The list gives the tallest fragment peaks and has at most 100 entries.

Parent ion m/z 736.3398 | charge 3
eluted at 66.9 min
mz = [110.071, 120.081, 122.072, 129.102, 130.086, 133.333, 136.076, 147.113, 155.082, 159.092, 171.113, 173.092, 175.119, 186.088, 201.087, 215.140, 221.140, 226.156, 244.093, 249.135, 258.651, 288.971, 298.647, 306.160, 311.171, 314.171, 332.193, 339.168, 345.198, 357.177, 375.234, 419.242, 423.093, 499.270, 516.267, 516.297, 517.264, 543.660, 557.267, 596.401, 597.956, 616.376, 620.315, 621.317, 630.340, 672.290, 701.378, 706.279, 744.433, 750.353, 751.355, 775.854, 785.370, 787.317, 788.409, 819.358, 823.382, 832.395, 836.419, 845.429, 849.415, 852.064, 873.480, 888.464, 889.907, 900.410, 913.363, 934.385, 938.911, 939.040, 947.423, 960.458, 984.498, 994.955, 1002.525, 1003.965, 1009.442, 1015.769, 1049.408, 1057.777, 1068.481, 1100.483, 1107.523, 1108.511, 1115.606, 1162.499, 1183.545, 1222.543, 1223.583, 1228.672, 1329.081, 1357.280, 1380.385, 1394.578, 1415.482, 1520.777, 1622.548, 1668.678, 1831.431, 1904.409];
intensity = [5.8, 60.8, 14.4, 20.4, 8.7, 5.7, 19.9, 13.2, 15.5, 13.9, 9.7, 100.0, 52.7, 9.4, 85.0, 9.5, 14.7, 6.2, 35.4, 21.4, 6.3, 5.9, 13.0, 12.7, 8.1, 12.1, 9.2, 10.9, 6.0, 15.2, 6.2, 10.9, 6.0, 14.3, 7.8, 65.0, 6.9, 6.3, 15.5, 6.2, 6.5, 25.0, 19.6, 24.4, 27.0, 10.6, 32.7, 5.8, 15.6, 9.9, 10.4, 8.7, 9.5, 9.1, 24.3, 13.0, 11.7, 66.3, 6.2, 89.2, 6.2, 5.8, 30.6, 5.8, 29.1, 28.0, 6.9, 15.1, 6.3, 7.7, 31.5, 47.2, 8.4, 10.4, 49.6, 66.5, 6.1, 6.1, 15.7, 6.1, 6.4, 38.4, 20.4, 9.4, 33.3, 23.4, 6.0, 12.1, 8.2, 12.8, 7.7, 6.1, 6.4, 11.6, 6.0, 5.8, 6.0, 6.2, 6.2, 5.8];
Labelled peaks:
175.12  y1
306.16  y2
419.24  y3
516.30  y4
258.65  y4 2+
630.34  y5
701.38  y6
788.41  y7
845.43  y8
960.46  y9
1107.52  y10
1222.54  y11
775.85  y14 2+
832.40  y15 2+
889.91  y16 2+
947.42  y17 2+
1003.97  y18 2+
1068.48  y19 2+
201.09  b2
314.17  b3
1100.48  b10
499.27  y4-NH3
823.38  y15-H2O 2+
938.91  y17-NH3 2+
994.96  y18-H2O 2+
173.09  a2
186.09  internal-AN
120.08  F immonium
Top hit: AELDDLRGDDFN(+0.98)GSANPLMR (almost certain, 99%)
Modified residues: deamidation on N12 | Formula: C91H143N27O35S | Precursor mass error: +0.7 ppm | Matched intensity: 53% | Protein match: Microtubule cross-linking factor 3 (MTCL3, Q5TF21) | Observed mass: 2205.998 Da

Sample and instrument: Sample species: Homo sapiens. Recorded for this sample: clinical group: histologically normal; time: adult; material: spinal cord; extract: basic reversed-phase peptide fractionation; method: basic reversed-phase fractionation, LTQ Orbitrap Elite; fraction: 03. Peptides were produced with trypsin as the protease. The experiment used HCD for fragmentation.